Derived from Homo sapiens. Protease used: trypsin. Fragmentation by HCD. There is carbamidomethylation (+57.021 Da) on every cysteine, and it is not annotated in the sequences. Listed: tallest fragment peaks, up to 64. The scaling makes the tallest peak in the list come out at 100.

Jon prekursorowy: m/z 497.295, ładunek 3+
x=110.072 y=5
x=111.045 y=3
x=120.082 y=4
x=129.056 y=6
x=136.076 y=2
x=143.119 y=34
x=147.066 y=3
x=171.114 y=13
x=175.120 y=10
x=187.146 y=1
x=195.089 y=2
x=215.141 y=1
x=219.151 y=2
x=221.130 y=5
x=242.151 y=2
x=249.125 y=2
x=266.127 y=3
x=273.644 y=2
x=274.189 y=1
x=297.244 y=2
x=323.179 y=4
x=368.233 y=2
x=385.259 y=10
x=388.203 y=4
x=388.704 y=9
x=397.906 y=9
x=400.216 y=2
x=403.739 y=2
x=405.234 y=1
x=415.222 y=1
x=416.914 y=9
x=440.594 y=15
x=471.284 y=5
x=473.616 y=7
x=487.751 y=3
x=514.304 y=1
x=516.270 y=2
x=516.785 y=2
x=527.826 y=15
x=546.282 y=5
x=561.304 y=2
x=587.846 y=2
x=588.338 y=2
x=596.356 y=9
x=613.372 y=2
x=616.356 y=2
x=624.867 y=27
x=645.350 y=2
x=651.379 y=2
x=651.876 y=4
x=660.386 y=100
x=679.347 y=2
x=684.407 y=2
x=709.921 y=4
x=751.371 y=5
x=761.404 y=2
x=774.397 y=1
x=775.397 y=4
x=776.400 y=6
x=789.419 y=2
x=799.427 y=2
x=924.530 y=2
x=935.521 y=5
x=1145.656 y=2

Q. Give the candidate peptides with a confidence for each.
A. AVAGHLTRAVEPLR
Certainty: 99%

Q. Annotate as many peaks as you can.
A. 660.386 (y12++), 143.119 (a2), 624.867 (y11++), 440.594 (y12+++), 527.826 (y9++), 171.114 (b2), 385.259 (y3), 175.120 (y1), 596.356 (y10++), 416.914 (y11+++), 473.616 (y13+++), 471.284 (y8++), 110.072 (imm(H)), 709.921 (y13++), 651.876 (y12-NH3++), 266.127 (int AGH), 587.846 (y10-NH3++), 684.407 (y6), 195.089 (int GH), 924.530 (y8-NH3), 651.379 (y12-H2O++), 616.356 (y11-NH3++), 403.739 (b8++), 613.372 (y5), 368.233 (y3-NH3), 242.151 (b3), 215.141 (int LT), 514.304 (y4), 187.146 (int LT-CO)